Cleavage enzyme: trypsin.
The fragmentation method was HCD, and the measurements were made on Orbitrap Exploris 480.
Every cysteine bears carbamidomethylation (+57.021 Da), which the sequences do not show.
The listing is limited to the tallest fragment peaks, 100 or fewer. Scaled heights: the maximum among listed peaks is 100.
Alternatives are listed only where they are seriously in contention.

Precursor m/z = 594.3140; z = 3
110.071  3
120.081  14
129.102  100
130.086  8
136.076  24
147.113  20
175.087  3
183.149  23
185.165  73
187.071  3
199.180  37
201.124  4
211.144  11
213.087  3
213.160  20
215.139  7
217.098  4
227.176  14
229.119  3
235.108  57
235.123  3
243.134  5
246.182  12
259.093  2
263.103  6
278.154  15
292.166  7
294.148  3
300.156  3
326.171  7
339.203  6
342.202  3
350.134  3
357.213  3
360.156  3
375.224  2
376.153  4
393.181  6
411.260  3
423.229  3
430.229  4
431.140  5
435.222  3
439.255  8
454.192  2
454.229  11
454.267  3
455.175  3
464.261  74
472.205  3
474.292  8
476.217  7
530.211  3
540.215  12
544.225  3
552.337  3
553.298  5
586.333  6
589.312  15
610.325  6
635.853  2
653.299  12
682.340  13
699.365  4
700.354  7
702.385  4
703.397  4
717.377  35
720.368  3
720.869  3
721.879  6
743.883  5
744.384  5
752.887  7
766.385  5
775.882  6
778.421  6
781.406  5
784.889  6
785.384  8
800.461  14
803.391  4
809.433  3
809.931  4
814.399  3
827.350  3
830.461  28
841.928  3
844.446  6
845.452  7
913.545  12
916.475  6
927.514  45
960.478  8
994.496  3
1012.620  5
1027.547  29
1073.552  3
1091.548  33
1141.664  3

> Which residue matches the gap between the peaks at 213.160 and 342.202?
Here the gap is 129.042, a match for glutamate (E) with its residue mass of 129.043.

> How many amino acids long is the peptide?
The peptide is 15 residues long.

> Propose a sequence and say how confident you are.
VLEGYKPDLIIM(+15.99)DMK (0.99)

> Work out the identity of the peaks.
129.102 (y1-H2O+), 130.086 (y1-NH3+), 136.076 (imm Y), 147.113 (y1+), 185.165 (a2+), 213.160 (b2+), 278.154 (y2+), 300.156 (internal LEG), 326.171 (internal PDL), 342.202 (b3+), 350.134 (internal EGY), 376.153 (y3-NH3+), 393.181 (y3+), 439.255 (internal PDLI), 454.267 (internal KPDL), 476.217 (y4-CH4SO+), 540.215 (y4+), 552.337 (internal PDLII), 610.325 (y10++), 653.299 (y5+), 702.385 (y6-CH4SO+), 720.368 (y12++), 720.869 (y12++ 13C), 743.883 (b13-NH3++), 744.384 (b13-NH3++ 13C), 752.887 (y13-CH4SO++), 766.385 (y6+), 775.882 (y13-H2O++), 784.889 (y13++), 785.384 (y13++ 13C), 994.496 (y8+), 1027.547 (y9-CH4SO+), 1091.548 (y9+)
Probably co-isolated: DFPLQDVEVK/2 at m/z 595.31, with 246.182 (y2+), 263.103 (b2+), 360.156 (b3+), 375.224 (y3+), 474.292 (y4+), 717.377 (y6+), 830.461 (y7+), 927.514 (y8+)